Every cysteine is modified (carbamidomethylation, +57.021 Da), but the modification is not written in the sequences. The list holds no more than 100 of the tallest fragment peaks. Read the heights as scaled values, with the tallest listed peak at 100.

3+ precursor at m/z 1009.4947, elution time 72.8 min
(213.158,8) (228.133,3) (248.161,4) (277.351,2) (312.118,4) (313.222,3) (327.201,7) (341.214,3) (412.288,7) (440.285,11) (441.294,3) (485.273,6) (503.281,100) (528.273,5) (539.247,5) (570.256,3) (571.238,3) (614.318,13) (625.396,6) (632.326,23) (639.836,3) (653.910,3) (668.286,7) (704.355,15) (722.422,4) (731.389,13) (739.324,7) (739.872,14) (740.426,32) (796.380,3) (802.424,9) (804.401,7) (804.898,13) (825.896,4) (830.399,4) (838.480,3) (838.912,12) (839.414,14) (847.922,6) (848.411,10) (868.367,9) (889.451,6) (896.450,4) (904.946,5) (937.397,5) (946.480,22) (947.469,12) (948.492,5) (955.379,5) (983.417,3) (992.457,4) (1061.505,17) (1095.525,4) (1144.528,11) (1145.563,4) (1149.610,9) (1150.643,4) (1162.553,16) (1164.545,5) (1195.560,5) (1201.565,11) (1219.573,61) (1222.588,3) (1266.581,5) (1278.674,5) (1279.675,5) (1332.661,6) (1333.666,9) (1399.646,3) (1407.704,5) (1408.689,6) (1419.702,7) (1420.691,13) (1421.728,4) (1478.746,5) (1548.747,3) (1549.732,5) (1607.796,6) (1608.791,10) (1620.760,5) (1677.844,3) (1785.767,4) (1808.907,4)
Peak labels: y2 +TK (248.161) | y5 +PGT (503.281) | y6 +E (632.326) | y7 +V (731.389) | y8 +A (802.424) | y9 +S (889.451) | y10 +G (946.480) | y11 +D (1061.505) | y12 +T (1162.553) | y13 +G (1219.573) | y14 +L (1332.661) | y15 +S (1419.702) | y16 +E (1548.747) | y24²⁺ (1201.565) | b2 +VL (213.158) | b4 +GG (327.201) | b5 +L (440.285) | b7 +GK (625.396) | b8 +D (740.426) | b12 (1149.610) | b13 +E (1278.674) | b13²⁺ (639.836) | b14 +E (1407.704) | b14²⁺ (704.355) | b15 +A (1478.746) | b15²⁺ (739.872) | b16 +E (1607.796) | b16²⁺ (804.401) | b17²⁺ +S (847.922) | y5-H2O (485.273) | y6-H2O (614.318) | y12-H2O (1144.528) | b8-H2O (722.422) | b17-H2O²⁺ (838.912) | b17-NH3²⁺ (839.414) | a5 (412.288) | LGG internal (228.133) | LGGL internal (341.214) | PPSQE internal (539.247) | PSQEE internal (571.238) | PPSQEE internal (668.286) | b16²⁺ 13C (804.898) | b13 13C (1279.675) | y14 13C (1333.666) | b16 13C (1608.791)
What it could be:
* VLGGLGKDPPSQEEAESLGTDGSAVEPGTTK [near certain]
Mods: none
Molecular formula: C127H208N34O51
Theoretical neutral mass: 3025.4728 Da
Precursor mass error: -3.5 ppm
Backbone bonds with an ion: 21 of 30
Protein: Condensin complex subunit 2 (Ncaph, A0A9J7JTW2)
Protein positions: 173-203
Order not fixed by the main ion series: V1-L2, G6-K7, P9-Q12, P27-T29, T30-K31

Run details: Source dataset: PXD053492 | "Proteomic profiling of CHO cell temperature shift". Taxon: Cricetulus griseus. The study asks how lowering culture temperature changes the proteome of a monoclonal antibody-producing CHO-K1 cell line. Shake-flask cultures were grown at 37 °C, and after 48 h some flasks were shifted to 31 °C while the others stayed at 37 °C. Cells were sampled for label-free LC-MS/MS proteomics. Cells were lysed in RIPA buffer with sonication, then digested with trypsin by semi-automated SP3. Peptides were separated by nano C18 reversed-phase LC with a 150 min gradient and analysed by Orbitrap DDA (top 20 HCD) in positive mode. Digestion was done with trypsin. Setup: Orbitrap Eclipse, HCD.